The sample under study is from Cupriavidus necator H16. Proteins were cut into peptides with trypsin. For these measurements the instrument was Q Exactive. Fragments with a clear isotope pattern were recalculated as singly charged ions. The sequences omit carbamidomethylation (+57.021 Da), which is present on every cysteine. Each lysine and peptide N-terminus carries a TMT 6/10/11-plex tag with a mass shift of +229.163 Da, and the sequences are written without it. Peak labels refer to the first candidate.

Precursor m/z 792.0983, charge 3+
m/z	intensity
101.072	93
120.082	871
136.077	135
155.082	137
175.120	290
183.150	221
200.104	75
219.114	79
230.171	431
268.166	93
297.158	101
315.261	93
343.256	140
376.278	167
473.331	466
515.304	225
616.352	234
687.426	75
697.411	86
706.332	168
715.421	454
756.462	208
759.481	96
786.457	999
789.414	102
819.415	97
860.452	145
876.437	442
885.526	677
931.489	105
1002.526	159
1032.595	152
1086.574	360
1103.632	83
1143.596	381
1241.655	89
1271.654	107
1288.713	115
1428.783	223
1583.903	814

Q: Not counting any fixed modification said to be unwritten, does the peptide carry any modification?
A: No, there is none to report.

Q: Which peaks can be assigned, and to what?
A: 175.120 is y1; 706.332 is y7; 819.415 is y8; 876.437 is y9; 1086.574 is y11; 1143.596 is y12; 1271.654 is y13; 343.256 is b1; 515.304 is b3; 616.352 is b4; 715.421 is b5; 786.457 is b6; 885.526 is b7; 1032.595 is b8; 1103.632 is b9; 1288.713 is b11; 697.411 is b5-18; 315.261 is a1; 687.426 is a5; 155.082 is internal GP; 200.104 is internal AQ; 219.114 is internal FA; 268.166 is internal GPI; 101.072 is imm Q; 120.082 is imm F; 230.171 is cleaved tag

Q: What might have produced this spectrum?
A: IGDTVAVFAQGPIGLCATAGAR
Est. probability: 99%
Other contenders: none

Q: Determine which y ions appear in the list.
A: y1, y7, y8, y9, y11, y12 and y13.

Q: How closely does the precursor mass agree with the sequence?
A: A theoretical m/z of 792.0965 puts the error at +2.2 ppm.

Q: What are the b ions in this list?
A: b1, b3, b4, b5, b6, b7, b8, b9 and b11.

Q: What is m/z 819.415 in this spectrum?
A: m/z 819.415: y8, the last 8 residues (LCATAGAR), charge 1+.